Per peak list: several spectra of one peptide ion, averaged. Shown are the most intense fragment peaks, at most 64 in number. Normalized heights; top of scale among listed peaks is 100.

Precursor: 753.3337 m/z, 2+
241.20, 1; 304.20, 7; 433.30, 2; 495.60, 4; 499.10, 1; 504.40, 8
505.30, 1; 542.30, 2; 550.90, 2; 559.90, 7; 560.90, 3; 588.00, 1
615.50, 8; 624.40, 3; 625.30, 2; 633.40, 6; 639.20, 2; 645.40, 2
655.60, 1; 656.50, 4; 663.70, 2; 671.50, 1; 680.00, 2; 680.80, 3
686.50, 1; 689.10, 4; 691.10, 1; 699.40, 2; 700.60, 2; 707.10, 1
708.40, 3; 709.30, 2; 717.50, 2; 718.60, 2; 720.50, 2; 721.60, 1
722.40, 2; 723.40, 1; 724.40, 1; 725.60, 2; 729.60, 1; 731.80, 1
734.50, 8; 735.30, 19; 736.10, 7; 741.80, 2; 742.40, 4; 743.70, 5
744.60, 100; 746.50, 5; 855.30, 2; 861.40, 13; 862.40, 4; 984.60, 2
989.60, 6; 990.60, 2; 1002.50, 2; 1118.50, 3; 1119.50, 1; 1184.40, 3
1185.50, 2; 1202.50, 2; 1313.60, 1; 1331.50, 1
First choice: EEEEKDIEAEER
Assignment confidence: firm
Intensity explained: 62%
Backbone bonds with an ion: 9 of 11
Source protein: Pro-thyrotropin-releasing hormone (Trh, P01150)
Location: 83-94
Organism: Rattus norvegicus
Stretches of unproven order: A9-E10, E11-R12
Labelled peaks: y2 at 304.20; y8^2 at 495.60; y4 at 504.40; y4 iso1 at 505.30; y9-H2O^2 at 550.90; y9^2 at 559.90; y10^2 at 624.40; y5 at 633.40; y11^2 at 689.10; b6-H2O at 742.40; prec-H2O^2 at 744.60; y6 at 746.50; y7 at 861.40; y7 iso1 at 862.40; y8 at 989.60; y8 iso1 at 990.60; y9 at 1118.50; y9 iso1 at 1119.50; b10-H2O at 1184.40; b10 at 1202.50

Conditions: The sample was prepared from Rattus norvegicus. Fragmentation mode: CID. Fragment tolerance: 0.5 m/z.